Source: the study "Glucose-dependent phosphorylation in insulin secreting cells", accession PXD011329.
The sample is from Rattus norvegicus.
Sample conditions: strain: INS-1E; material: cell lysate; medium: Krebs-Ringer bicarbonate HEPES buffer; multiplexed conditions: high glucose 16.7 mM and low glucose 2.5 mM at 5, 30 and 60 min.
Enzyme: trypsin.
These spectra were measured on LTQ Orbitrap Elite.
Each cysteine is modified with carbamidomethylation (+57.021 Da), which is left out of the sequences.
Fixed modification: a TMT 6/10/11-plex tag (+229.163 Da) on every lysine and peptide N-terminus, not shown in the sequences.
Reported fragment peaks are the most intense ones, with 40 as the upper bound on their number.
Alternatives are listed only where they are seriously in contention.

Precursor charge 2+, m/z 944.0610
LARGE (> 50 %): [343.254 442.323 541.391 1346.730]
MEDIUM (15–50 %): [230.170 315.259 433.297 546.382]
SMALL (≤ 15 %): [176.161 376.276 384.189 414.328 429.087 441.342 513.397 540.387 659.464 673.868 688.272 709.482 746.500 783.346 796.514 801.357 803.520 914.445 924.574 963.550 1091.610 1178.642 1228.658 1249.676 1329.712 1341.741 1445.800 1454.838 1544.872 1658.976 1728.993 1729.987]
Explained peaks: 376.276 -> y1, 433.297 -> y2, 546.382 -> y3, 659.464 -> y4, 746.500 -> y5, 803.520 -> y6, 963.550 -> y7, 1091.610 -> y8, 1178.642 -> y9, 1249.676 -> y10, 1346.730 -> y11, 673.868 -> y11++, 1445.800 -> y12, 1544.872 -> y13, 343.254 -> b1, 442.323 -> b2, 541.391 -> b3, 709.482 -> b5, 796.514 -> b6, 924.574 -> b7, 1228.658 -> b10, 1341.741 -> b11, 1454.838 -> b12, 1329.712 -> y11-NH3, 315.259 -> a1, 414.328 -> a2, 513.397 -> a3, 384.189 -> PASQ internal, 230.170 -> cleaved tag
Interpretation: LVVPASQCGSLIGK (0.99)
PTMs: only the fixed ones; Formula: C78[13C]8H149N19[15N]2O23S; Theoretical neutral mass: 1886.1065 Da; Mass error: +0.5 ppm; Cleavages seen: 13 of 13